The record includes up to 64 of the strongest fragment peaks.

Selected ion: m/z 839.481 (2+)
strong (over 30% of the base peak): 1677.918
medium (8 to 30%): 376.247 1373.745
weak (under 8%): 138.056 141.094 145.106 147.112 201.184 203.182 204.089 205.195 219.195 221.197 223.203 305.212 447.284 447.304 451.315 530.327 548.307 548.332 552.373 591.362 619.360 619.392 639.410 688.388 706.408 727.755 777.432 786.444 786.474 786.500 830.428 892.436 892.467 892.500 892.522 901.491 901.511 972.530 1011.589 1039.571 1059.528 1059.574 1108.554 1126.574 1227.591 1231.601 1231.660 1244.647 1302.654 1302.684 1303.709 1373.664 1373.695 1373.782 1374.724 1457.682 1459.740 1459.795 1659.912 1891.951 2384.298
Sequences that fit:
#1 (itraq8)-AATASADFSTK(itraq8)	99%
Monoisotopic mass: 1676.9195 Da
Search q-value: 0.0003
Protein: Serine-threonine kinase receptor-associated protein (Ahy_A01g000403, A0A444WXJ6)
Residues: 76-86
Taxon: Arachis hypogaea
Observed mass: 1676.947 Da
Residues the ladder does not order: none
What each peak is: 1677.918 precursor, 376.247 b1, 892.467 b7, 447.284 b2, 451.315 y1, 706.408 b5, 305.212 cleaved tag, 619.360 b4, 530.327 b3-H2O, 1231.660 y9, 1059.574 y7, 901.491 y5, 1108.554 b9-H2O, 552.373 y2, 1302.684 y10, 548.332 b3, 786.474 y4, 972.530 y6, 1126.574 b9, 688.388 b5-H2O, 777.432 b6, 639.410 y3

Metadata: Sample: Arachis hypogaea. Conditions of this sample: run type: fraction series; material: shell; extract: high-pH reversed-phase peptide fraction; itraq channels: mixed treatment conditions. Protein digestion was performed with trypsin. Run on TripleTOF 5600.